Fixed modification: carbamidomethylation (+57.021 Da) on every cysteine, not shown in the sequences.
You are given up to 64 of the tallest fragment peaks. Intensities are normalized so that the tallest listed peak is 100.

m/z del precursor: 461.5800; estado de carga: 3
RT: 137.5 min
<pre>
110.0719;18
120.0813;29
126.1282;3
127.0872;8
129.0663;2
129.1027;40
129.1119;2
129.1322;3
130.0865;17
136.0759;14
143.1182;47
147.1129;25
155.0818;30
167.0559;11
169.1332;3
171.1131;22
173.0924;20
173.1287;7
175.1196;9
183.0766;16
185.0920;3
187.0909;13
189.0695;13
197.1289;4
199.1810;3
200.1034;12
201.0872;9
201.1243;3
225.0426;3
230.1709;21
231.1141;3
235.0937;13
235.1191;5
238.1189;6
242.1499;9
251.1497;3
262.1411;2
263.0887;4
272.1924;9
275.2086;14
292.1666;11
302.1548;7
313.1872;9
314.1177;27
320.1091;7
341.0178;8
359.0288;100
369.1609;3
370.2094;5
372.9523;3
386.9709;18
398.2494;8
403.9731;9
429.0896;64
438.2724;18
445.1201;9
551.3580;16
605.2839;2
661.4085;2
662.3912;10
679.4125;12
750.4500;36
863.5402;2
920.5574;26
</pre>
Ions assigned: y1 +K (147.1129), y2 +K (275.2086), y3 +Y (438.2724), y4 +I (551.3580), y5 +Q (679.4125), y6 +A (750.4500), y7 +L (863.5402), y8 +G (920.5574), b2 +EA (201.0872), y1-H2O (129.1027), y1-NH3 (130.0865), y5-NH3 (662.3912), b2-H2O (183.0766), b3-H2O (314.1177), a2 (173.0924), int. GLA (242.1499), int. MGL (302.1548), int. LAQ (313.1872), int. MMG (320.1091), int. GLAQ (370.2094), imm(Y) (136.0759)
Peptide call: EAMMGLAQIYKK - 0.50; else EAMMGLAQLYKK - 0.50
Measured neutral mass: 1381.718 Da

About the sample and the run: organism=Homo sapiens. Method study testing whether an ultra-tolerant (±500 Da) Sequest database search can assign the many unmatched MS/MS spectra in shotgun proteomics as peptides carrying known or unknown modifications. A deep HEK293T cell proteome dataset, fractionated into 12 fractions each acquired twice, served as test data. Experimental condition: strain: HEK293T; material: cells; method: Q Exactive, data-dependent MS/MS. Proteolysis: trypsin. The experiment used HCD for fragmentation.